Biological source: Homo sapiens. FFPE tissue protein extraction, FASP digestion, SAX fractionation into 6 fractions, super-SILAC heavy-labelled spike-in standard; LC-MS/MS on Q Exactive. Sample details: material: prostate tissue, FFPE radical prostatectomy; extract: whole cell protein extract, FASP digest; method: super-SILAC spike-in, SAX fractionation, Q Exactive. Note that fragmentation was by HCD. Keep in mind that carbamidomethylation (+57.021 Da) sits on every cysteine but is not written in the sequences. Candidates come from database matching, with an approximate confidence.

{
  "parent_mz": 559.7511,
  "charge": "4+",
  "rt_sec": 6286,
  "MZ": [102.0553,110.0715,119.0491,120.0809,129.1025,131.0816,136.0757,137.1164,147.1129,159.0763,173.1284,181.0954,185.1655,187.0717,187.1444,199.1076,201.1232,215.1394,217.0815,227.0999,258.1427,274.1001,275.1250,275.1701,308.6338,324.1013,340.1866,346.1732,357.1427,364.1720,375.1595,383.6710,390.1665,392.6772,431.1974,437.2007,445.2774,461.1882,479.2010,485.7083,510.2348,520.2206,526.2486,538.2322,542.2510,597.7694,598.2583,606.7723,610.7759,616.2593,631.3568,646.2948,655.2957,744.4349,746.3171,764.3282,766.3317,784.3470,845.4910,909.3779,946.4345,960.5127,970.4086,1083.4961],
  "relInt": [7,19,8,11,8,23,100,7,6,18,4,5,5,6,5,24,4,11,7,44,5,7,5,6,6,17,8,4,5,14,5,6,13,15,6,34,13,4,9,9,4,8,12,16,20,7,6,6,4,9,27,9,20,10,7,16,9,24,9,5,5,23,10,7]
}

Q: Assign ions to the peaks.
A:
E immonium 102.0553
H immonium 110.0715
Y immonium 136.0757
internal GE-CO 159.0763
internal TP-H2O 181.0954
internal GE 187.0717
internal LT-CO 187.1444
internal TP 199.1076
internal LT 215.1394
internal HH 275.1250
y5 2+ 308.6338
b2 324.1013
internal PEL 340.1866
y3 364.1720
internal PEY 390.1665
y7 2+ 392.6772
y12 3+ 437.2007
y4-H2O 461.1882
y4 479.2010
y9 2+ 485.7083
a4 510.2348
b4-H2O 520.2206
internal PELGE 526.2486
b4 538.2322
y10 2+ 542.2510
y11-H2O 2+ 597.7694
y11-NH3 2+ 598.2583
y11 2+ 606.7723
y5 616.2593
y12-H2O 2+ 646.2948
y12 2+ 655.2957
b6-H2O 746.3171
b6 764.3282
y7 784.3470
b7-H2O 909.3779
y9 970.4086
y10 1083.4961

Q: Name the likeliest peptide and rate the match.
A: YCLTPEYPELGEPAHN[+0.9840]HHA
Match confidence: confident, 99%
Close rivals: none in contention